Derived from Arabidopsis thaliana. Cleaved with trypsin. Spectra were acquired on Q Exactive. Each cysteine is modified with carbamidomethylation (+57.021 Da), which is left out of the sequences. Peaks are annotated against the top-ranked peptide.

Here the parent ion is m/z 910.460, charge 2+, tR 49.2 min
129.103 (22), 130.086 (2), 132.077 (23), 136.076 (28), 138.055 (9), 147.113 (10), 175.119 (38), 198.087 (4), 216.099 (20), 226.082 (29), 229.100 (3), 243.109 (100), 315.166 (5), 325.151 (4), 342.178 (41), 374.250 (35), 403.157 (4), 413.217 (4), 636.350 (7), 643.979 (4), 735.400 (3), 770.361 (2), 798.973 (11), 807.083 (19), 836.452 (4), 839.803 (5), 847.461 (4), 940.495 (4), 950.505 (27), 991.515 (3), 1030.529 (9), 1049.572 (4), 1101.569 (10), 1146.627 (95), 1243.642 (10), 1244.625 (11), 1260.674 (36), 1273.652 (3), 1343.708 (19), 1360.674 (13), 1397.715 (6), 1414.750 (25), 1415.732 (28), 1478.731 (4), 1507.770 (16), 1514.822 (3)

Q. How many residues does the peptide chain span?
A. A total of 16 residues.

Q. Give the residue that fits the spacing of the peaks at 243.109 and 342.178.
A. The distance between the peaks is 99.069, which fits the residue mass of valine (V), 99.068.

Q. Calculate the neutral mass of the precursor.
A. Neutral mass = 2 × (m/z − 1.00728) = 1818.905 Da.

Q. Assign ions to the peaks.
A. b2 at 243.109 | y10 at 1146.627 | b3 at 342.178 | y1 at 175.119 | y11 at 1260.674 | y3 at 374.250 | b2-NH3 at 226.082 | y8 at 950.505 | y13-CH4SO at 1414.750 | int(NT) at 216.099 | y12-CH4SO at 1343.708 | y11-NH3 at 1243.642 | y5 at 636.350 | int(VNT) at 315.166 | y7 at 836.452 | y13 at 1478.731 | b4 at 413.217 | y9 at 1049.572 | int(NT-H2O) at 198.087 | b3-NH3 at 325.151

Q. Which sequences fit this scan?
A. NQVAM[Oxidation]NPVNTVFDAKR [confident]

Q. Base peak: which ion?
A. You are looking at b2 at m/z 243.109, which corresponds to the first 2 residues (NQ), charge 1+.

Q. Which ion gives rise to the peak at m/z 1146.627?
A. At m/z 1146.627 the ion is y10, which denotes the last 10 residues (PVNTVFDAKR), charge 1+.

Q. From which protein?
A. Heat shock 70 kDa protein 18 (HSP70-18, Q9C7X7), residues 60 to 75 (shared; other genes: 6).

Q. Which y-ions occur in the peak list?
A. y1, y3, y5, y7, y8, y9, y10, y11 and y13.